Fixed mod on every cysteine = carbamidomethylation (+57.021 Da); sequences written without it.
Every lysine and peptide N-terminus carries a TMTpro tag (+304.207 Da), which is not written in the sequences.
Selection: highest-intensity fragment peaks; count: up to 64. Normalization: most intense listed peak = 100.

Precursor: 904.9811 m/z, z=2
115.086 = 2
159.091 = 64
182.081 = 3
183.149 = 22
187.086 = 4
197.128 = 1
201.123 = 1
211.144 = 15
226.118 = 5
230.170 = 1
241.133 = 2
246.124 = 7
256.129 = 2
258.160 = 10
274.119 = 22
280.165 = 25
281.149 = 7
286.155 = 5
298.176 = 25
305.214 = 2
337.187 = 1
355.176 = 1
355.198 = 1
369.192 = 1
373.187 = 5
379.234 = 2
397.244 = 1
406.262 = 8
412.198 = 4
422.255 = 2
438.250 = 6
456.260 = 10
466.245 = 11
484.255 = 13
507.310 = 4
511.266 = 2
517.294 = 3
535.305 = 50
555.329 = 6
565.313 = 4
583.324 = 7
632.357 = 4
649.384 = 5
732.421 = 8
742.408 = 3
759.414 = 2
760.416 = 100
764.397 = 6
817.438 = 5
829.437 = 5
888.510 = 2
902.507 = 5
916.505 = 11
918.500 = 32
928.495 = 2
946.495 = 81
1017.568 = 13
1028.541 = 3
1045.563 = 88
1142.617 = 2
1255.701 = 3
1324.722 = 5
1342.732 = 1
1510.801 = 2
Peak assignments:
| m/z | ion |
|---|---|
| 182.081 | y1 |
| 281.149 | y2 |
| 764.397 | y6 |
| 406.262 | b1 |
| 535.305 | b2 |
| 632.357 | b3 |
| 760.416 | b4 |
| 946.495 | b5 |
| 1045.563 | b6 |
| 1142.617 | b7 |
| 1255.701 | b8 |
| 1342.732 | b9 |
| 517.294 | b2-H2O |
| 742.408 | b4-H2O |
| 1028.541 | b6-NH3 |
| 1324.722 | b9-H2O |
| 1510.801 | b10-H2O |
| 507.310 | a2 |
| 732.421 | a4 |
| 918.500 | a5 |
| 1017.568 | a6 |
| 183.149 | int PI-CO |
| 197.128 | int VP |
| 201.123 | int IS |
| 211.144 | int PI |
| 226.118 | int PQ |
| 246.124 | int SW-CO |
| 258.160 | int WV-CO |
| 274.119 | int SW |
| 280.165 | int PIS-H2O |
| 286.155 | int WV |
| 298.176 | int PIS |
| 355.176 | int SWV-H2O |
| 373.187 | int SWV |
| 397.244 | int VPIS |
| 412.198 | int PQW |
| 484.255 | int PISW |
| 511.266 | int PQWV |
| 583.324 | int PISWV |
| 159.091 | Imm-W |
| 305.214 | whole tag |
Ranking:
  TEPQWVPISWVY (confidence 99%)
Elemental formula: C82[13C]7H126N16[15N]2O22; Theoretical neutral mass: 1807.9470 Da; Error: +0.4 ppm; Cleavages seen: 11 of 11; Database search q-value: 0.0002; From protein: Protein associated with LIN7 2, MAGUK p55 family member (Pals2, B5DFE0); Residues: 555-566; Observed mass: 1807.948 Da; Residues whose order the peaks leave open: none

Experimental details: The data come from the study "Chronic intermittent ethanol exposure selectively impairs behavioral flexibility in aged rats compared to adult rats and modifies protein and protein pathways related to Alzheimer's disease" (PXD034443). Biological source: Rattus norvegicus. Recorded for this sample: material: hippocampus; time: aged (70 weeks old at start); tmt mix: ethanol gavage and water gavage rats; fraction: 8. The proteins were cleaved with trypsin. The peptides were measured on Q Exactive HF.